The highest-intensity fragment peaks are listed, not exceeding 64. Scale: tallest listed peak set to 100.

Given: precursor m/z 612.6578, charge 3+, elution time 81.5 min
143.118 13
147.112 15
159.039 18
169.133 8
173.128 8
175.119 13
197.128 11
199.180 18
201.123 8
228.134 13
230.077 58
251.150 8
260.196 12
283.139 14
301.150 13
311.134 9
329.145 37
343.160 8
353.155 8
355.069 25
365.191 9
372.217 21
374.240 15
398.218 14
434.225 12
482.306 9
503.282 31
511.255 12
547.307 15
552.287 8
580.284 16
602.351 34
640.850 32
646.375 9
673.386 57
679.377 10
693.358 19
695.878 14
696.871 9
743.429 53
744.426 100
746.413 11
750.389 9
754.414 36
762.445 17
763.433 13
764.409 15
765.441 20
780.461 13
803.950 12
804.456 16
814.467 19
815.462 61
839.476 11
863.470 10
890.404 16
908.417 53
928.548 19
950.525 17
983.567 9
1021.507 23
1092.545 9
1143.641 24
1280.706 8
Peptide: (+43.01)-DAVVQHSQLAAAVENLK
Estimated probability: 99%
Alternative assignments: -
Elemental formula: C78H130N24O27; Calculated mass: 1834.9537 Da; Intensity explained: 62%; Cleavages seen: 14 of 16; Protein match: Exocyst complex component 3 (EXOC3, O60645); Protein positions: 101-117; Species: Homo sapiens; Order not fixed by the main ion series: V4-Q5, S7-Q8
Assigned peaks: y1 (147.11) | b1 (159.04) | int(VQ) (228.13) | b2 (230.08) | y2 (260.20) | a3 (301.15) | b3-H2O (311.13) | b3 (329.15) | int(VEN) (343.16) | int(QHS) (353.16) | int(VQH) (365.19) | y3 (374.24) | y4 (503.28) | b9++ (511.26) | y5 (602.35) | y12++ (640.85) | y6 (673.39) | y13-H2O++ (695.88) | y7 (744.43) | y14++ (754.41) | y15++ (803.95) | y15++ M+1 (804.46) | y8 (815.46) | y16++ (839.48) | b8-H2O (890.40) | b8 (908.42) | y9 (928.55) | b9 (1021.51) | b10 (1092.55) | y11 (1143.64) | y12 (1280.71)

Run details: Sample organism: Homo sapiens. Sample conditions: strain: NB4; material: cells; medium: RPMI-1640; method: label-free nanoLC-MS/MS, Q Exactive, Top10 HCD. Proteins were subjected to digestion with trypsin. Spectra were acquired by HCD fragmentation.